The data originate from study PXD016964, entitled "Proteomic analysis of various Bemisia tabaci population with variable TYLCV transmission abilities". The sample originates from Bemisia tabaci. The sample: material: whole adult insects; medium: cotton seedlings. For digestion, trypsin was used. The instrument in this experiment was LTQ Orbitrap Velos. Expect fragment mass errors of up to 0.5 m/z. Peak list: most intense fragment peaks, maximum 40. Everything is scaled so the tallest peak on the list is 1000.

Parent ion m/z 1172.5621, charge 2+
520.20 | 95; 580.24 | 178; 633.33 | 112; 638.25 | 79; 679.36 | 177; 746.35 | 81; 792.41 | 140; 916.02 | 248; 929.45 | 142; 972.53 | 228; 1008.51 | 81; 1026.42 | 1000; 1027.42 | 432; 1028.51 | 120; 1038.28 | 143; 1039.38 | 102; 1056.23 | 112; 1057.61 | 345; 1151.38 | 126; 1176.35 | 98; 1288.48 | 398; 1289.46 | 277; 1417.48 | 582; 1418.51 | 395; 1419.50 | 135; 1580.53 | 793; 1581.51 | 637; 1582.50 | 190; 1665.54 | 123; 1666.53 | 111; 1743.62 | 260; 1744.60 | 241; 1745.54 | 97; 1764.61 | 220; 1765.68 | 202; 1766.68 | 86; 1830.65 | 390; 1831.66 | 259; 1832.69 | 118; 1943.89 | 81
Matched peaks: {"580.24": "y6", "679.36": "y7", "792.41": "y8", "929.45": "y9", "1026.42": "y10", "1288.48": "y12", "1417.48": "y13", "1580.53": "y14", "1743.62": "y15", "1830.65": "y16", "916.02": "y16^2+", "1943.89": "y17", "972.53": "y17^2+", "1057.61": "y19^2+", "1056.23": "b9", "1665.54": "b14", "1764.61": "b15", "1008.51": "y10-H2O", "746.35": "b7-H2O", "1038.28": "b9-H2O", "1151.38": "b10-H2O", "1027.42": "y10 isotope", "1039.38": "b9-H2O isotope", "1289.46": "y12 isotope", "1418.51": "y13 isotope", "1581.51": "y14 isotope", "1666.53": "b14 isotope", "1744.60": "y15 isotope", "1765.68": "b15 isotope", "1831.66": "y16 isotope"}
Possible sequences:
1. TEGLLSYYEIC[+45.9877]PHLVTSSSAK (99%)
PTMs: methylthio (MMTS) blocking on C11 | Elemental formula: C103H162N24O34S2 | Monoisotopic mass: 2343.1127 Da | Precursor error: -1.3 ppm | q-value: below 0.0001 | Source protein: Imaginal disc growth factor (BEMITA_LOCUS10150, A0A8K1P8G4) | Position in protein: 322-342